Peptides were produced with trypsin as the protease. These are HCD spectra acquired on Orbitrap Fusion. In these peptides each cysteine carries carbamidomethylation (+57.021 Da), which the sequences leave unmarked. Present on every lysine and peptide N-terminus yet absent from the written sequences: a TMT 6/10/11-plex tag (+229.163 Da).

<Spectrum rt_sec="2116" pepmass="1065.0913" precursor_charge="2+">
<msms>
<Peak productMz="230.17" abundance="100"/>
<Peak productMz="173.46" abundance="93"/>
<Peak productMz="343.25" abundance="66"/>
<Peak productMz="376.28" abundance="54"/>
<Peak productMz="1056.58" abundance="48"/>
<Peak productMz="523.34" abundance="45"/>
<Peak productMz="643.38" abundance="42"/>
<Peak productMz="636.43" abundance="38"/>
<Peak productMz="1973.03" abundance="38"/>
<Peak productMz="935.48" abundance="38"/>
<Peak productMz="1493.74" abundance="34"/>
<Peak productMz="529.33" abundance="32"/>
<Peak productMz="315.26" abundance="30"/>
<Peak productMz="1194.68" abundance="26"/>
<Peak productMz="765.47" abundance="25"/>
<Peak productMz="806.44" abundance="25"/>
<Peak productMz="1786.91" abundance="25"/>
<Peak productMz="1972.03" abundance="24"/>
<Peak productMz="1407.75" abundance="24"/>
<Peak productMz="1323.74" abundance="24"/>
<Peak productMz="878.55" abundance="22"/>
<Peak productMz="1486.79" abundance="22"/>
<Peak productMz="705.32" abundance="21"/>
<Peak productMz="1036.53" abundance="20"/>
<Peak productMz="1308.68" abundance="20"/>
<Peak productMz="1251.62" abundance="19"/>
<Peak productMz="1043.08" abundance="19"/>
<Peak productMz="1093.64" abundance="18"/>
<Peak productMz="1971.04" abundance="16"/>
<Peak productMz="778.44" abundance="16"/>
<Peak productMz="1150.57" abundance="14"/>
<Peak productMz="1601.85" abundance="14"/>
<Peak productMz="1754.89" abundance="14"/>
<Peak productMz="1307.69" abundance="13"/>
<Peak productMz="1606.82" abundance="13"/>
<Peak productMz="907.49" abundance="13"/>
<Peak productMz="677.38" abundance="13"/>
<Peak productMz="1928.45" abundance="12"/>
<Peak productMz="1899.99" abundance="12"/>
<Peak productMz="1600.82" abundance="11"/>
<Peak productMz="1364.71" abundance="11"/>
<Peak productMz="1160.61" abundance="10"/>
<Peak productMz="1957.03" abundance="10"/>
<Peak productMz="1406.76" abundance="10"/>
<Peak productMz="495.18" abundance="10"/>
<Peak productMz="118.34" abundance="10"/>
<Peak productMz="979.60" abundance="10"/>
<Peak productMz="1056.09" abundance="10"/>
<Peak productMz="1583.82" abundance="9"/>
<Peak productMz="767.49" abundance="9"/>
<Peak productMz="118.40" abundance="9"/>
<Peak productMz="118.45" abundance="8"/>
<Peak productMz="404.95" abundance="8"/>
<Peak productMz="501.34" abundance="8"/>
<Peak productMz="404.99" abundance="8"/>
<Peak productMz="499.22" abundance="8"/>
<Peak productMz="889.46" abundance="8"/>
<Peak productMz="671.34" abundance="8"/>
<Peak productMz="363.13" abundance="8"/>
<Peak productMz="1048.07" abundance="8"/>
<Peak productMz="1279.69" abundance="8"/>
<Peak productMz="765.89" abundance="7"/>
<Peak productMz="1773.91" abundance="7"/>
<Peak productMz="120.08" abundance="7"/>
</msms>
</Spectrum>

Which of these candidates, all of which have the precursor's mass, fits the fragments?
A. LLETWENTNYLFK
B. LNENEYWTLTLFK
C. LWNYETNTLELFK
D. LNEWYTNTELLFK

C
Matched b and y ion counts: 7 for A, 7 for B, 23 for C and 15 for D.

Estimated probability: 99%
Assigned peaks: imm F (120.08), intact tag (230.17), a1 (315.26), b1 (343.25), y1 (376.28), a2 (501.34), y2 (523.34), b2 (529.33), y3 (636.43), b3 (643.38), y4 (765.47), a4 (778.44), b4 (806.44), y5 (878.55), a5 (907.49), b5 (935.48), y6 (979.60), b6 (1036.53), precursor-H2O++ (1056.09), precursor-NH3++ (1056.58), y7 (1093.64), b7 (1150.57), y8 (1194.68), b8 (1251.62), y9 (1323.74), b9 (1364.71), y10 (1486.79), b10 (1493.74), y11-NH3 (1583.82), y11 (1600.82), b11 (1606.82), y12 (1786.91)